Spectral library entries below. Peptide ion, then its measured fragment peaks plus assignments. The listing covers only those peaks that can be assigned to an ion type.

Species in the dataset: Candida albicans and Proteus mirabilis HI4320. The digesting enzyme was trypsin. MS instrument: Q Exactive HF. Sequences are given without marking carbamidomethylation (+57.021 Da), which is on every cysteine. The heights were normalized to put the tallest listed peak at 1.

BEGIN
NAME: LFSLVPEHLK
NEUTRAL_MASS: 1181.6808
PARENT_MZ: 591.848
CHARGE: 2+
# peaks
120.081 / 1.00 Imm-F
623.351 / 0.45 y5
233.165 / 0.43 a2
397.255 / 0.22 y3
364.161 / 0.22 int PEH
330.181 / 0.22 b3-H2O
261.159 / 0.21 b2
251.150 / 0.18 int HL
129.102 / 0.13 y1-H2O
173.129 / 0.13 int SL-CO
348.193 / 0.12 b3
183.113 / 0.11 int SL-H2O
477.247 / 0.10 int PEHL
201.123 / 0.10 int SL
722.419 / 0.09 y6
147.113 / 0.09 y1
922.530 / 0.09 y8
197.129 / 0.09 int VP
130.086 / 0.09 y1-NH3
223.155 / 0.08 int HL-CO
169.133 / 0.07 int VP-CO
235.108 / 0.06 int FS
267.109 / 0.06 int EH
END
Confidence: confident

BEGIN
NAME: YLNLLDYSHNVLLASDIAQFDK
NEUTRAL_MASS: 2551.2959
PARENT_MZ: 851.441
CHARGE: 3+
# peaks
136.076 / 1.00 Imm-Y
249.160 / 0.57 a2
391.201 / 0.22 b3
608.304 / 0.20 y5
409.209 / 0.20 y3
277.154 / 0.19 b2
200.139 / 0.17 int LN-CO
228.134 / 0.16 int LN
120.081 / 0.13 Imm-F
387.188 / 0.12 int LASD
262.140 / 0.12 y2
994.482 / 0.10 y9
129.103 / 0.10 y1-H2O
147.113 / 0.10 y1
520.243 / 0.09 y4-NH3
923.455 / 0.09 y8
721.384 / 0.09 y6
1220.641 / 0.08 y11
200.103 / 0.07 int AQ
341.219 / 0.07 int LNL
537.270 / 0.06 y4
185.129 / 0.06 int LA
316.148 / 0.06 int SDI
313.189 / 0.05 int IAQ
227.175 / 0.05 int LL
130.086 / 0.05 y1-NH3
END
Confidence: confident

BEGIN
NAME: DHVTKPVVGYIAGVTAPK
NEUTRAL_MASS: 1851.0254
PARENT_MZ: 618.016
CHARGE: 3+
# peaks
253.093 / 1.00 b2
244.166 / 0.66 y2
129.102 / 0.38 y1-H2O
136.076 / 0.38 Imm-Y
352.161 / 0.34 b3
643.378 / 0.26 y7
169.133 / 0.25 int PV-CO
197.128 / 0.19 int PV
572.339 / 0.18 y6
225.098 / 0.14 a2
226.155 / 0.13 y2-H2O
453.209 / 0.13 b4
147.113 / 0.12 y1
416.250 / 0.11 y4
315.203 / 0.11 y3
976.542 / 0.10 y10
756.460 / 0.09 y8
235.083 / 0.09 b2-H2O
435.198 / 0.09 b4-H2O
130.087 / 0.07 y1-NH3
157.134 / 0.07 int IA-CO
329.183 / 0.07 int AGVT
249.160 / 0.06 y5-H2O++
230.151 / 0.06 int TK
296.197 / 0.05 int PVV
185.128 / 0.05 int IA
334.150 / 0.05 b3-H2O
END
Confidence: confident